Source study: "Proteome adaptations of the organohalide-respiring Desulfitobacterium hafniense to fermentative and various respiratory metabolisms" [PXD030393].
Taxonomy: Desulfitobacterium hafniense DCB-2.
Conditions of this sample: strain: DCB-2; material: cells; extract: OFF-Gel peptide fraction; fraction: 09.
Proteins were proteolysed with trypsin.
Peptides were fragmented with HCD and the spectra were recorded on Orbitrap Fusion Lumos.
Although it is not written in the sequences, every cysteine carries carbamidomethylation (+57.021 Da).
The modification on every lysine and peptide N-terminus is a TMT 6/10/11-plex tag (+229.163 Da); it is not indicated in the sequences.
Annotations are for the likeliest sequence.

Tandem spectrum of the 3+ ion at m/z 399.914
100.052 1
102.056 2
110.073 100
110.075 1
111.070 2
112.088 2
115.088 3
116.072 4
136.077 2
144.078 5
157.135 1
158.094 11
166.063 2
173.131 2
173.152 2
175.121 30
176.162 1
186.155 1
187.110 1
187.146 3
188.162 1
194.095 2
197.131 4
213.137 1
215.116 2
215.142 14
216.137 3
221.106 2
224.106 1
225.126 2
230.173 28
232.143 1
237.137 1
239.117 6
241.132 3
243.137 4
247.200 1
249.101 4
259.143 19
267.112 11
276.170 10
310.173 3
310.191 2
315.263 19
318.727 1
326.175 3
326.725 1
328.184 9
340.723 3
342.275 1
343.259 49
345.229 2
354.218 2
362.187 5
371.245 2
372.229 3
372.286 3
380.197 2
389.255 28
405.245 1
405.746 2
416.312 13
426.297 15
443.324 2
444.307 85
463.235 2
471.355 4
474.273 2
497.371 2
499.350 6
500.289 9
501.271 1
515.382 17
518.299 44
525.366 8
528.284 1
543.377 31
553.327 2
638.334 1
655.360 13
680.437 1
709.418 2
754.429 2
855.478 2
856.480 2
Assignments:
| m/z | ion |
|---|---|
| 175.121 | y1 |
| 276.170 | y2 |
| 389.255 | y3 |
| 518.299 | y4 |
| 655.360 | y5 |
| 328.184 | y5 2+ |
| 754.429 | y6 |
| 855.478 | y7 |
| 343.259 | b1 |
| 444.307 | b2 |
| 543.377 | b3 |
| 680.437 | b4 |
| 340.723 | b4 2+ |
| 405.245 | b5 2+ |
| 158.094 | y1-NH3 |
| 259.143 | y2-NH3 |
| 371.245 | y3-H2O |
| 372.229 | y3-NH3 |
| 500.289 | y4-H2O |
| 501.271 | y4-NH3 |
| 638.334 | y5-NH3 |
| 426.297 | b2-H2O |
| 525.366 | b3-H2O |
| 315.263 | a1 |
| 416.312 | a2 |
| 515.382 | a3 |
| 187.146 | LT-CO internal |
| 197.131 | LT-H2O internal |
| 215.142 | LT internal |
| 225.126 | EL-H2O internal |
| 237.137 | VH internal |
| 239.117 | HE-CO internal |
| 243.137 | EL internal |
| 249.101 | HE-H2O internal |
| 267.112 | HE internal |
| 362.187 | HEL-H2O internal |
| 380.197 | HEL internal |
| 102.056 | imm(E) |
| 110.073 | imm(H) |
| 112.088 | imm(R-NH3) |
| 230.173 | whole tag |
Peptide call: LTVHELTR (0.99)
Mods: only the fixed ones
Chemical formula: C50[13C]4H93N14[15N]O15
Calculated monoisotopic mass: 1196.7080 Da
Explained intensity: 87%
Backbone bonds with an ion: 7 of 7
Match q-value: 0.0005
Protein match: UPF0758 protein Dhaf_4352 (Dhaf_4352, B8FVF5)
Protein positions: 66-73
Observed mass: 1196.720 Da
Residues the ladder does not order: none